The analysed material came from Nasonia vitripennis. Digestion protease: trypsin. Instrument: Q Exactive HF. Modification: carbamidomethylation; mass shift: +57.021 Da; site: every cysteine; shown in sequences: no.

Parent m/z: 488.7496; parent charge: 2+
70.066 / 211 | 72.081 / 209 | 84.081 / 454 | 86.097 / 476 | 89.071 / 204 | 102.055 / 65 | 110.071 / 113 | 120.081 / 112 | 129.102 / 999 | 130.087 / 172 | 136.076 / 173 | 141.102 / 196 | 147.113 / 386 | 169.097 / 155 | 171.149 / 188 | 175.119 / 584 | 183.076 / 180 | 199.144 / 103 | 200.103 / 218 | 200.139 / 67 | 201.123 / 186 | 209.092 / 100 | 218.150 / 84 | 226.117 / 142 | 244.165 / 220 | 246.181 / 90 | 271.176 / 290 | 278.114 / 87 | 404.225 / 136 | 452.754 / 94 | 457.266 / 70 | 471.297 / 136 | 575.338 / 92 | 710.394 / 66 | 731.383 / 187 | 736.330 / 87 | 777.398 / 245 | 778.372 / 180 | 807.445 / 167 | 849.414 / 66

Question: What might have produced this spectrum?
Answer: AQSDLSEVK
Chance of being right: 0.99

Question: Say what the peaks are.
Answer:
y1 +K	147.113
y2 +V	246.181
y5 +LSE	575.338
y7 +SD	777.398
b2 +AQ	200.103
y1-H2O	129.102
y1-NH3	130.087
b2-NH3	183.076
immonium V	72.081
immonium K-NH3	84.081
immonium L/I	86.097
immonium E	102.055